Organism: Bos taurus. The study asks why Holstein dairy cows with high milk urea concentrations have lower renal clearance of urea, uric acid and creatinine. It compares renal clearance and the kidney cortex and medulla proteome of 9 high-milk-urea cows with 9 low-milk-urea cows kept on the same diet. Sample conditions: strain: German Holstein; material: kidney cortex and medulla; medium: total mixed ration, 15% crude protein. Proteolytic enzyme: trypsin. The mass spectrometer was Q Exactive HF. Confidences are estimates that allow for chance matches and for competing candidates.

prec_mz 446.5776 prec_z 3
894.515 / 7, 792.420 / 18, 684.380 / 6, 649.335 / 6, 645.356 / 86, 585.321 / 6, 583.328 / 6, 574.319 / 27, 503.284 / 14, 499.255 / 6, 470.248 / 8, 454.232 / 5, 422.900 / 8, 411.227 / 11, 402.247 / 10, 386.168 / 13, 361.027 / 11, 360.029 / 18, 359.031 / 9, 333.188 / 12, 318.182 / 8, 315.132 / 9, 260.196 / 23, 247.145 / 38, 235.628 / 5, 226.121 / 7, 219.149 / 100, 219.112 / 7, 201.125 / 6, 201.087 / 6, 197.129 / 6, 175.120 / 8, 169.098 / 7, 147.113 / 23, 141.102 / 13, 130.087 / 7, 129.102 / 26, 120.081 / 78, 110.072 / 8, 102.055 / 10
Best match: APSTSPLTLHASR - 90%
Modified residues: none | Monoisotopic mass: 1336.7099 Da | Mass error: +0.8 ppm | Share of listed intensity explained: 14% | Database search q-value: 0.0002 | From protein: MICAL-like protein 1 (MICALL1, E1BBG2) | Protein positions: 472-484 | Organism: Bos taurus | Residues whose order the peaks leave open: S3-S5, P6-L7, A11-S12
Peak assignments: 175.120 is y1, 333.188 is y3, 470.248 is y4, 235.628 is y4++, 583.328 is y5, 684.380 is y6, 894.515 is y8, 585.321 is y11++, 422.900 is y12+++, 169.098 is b2, 141.102 is a2, 110.072 is immonium H
Looks chimeric with: VFAAGADIK, 2+, precursor 446.25. Ions: 147.113 is y1, 247.145 is b2, 260.196 is y2, 318.182 is b3, 503.284 is y5, 574.319 is y6, 645.356 is y7